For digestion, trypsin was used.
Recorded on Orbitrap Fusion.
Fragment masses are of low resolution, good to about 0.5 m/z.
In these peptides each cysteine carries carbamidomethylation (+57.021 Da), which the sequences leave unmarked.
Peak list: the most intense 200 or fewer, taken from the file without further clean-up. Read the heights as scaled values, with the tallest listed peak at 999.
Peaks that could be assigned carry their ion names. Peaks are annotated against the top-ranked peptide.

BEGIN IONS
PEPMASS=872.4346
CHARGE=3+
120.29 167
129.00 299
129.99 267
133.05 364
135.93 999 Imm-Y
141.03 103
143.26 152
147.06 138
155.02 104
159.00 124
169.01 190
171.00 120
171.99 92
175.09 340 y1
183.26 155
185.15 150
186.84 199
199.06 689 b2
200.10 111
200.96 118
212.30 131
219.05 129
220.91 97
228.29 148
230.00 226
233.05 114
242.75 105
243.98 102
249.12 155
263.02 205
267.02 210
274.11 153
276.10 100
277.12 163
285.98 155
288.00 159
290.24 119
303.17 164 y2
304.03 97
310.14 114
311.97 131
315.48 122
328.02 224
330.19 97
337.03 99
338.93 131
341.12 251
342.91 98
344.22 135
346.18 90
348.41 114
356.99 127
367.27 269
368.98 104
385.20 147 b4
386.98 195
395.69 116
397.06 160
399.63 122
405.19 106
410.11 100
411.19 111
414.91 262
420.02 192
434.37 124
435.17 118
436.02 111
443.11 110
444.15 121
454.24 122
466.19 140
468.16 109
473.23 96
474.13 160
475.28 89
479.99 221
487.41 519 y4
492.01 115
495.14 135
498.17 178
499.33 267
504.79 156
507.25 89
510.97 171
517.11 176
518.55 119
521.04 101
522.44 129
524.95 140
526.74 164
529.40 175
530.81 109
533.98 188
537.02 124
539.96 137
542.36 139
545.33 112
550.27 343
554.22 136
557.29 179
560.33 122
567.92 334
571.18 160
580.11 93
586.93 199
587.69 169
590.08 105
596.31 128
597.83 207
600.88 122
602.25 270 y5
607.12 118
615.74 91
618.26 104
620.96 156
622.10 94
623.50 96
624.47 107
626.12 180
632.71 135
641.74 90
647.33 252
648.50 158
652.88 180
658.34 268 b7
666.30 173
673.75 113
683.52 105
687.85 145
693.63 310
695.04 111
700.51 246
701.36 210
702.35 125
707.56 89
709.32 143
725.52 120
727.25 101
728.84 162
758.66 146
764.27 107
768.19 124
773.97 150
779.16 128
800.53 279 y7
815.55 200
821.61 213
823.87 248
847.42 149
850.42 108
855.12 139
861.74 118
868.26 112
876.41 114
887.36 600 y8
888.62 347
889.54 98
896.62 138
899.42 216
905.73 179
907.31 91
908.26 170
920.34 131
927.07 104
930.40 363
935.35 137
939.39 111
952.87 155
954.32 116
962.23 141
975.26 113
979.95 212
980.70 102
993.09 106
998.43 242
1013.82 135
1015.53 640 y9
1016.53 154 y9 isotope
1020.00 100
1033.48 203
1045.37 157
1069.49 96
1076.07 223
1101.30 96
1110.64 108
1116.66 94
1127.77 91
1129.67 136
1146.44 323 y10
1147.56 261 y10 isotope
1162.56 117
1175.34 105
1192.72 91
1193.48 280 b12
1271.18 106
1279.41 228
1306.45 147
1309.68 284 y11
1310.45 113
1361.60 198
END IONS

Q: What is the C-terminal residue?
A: R (arginine).

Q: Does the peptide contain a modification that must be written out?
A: Negative.

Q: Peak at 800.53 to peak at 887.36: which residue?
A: The match is serine (S): gap 86.83, residue mass 87.03.

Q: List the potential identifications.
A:
1. TPVSMAASFEDGLYMQSVVDAIKR, confident, 99%

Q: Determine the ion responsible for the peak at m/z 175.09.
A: Identity of m/z 175.09: y1 - the last residue (R), charge 1+.

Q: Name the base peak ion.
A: The peak at m/z 135.93 comes from Imm-Y, that is, the immonium ion of tyrosine.

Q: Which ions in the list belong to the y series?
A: y1, y2, y4, y5, y7, y8, y9, y10 and y11.

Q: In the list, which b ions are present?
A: b2, b4, b7 and b12.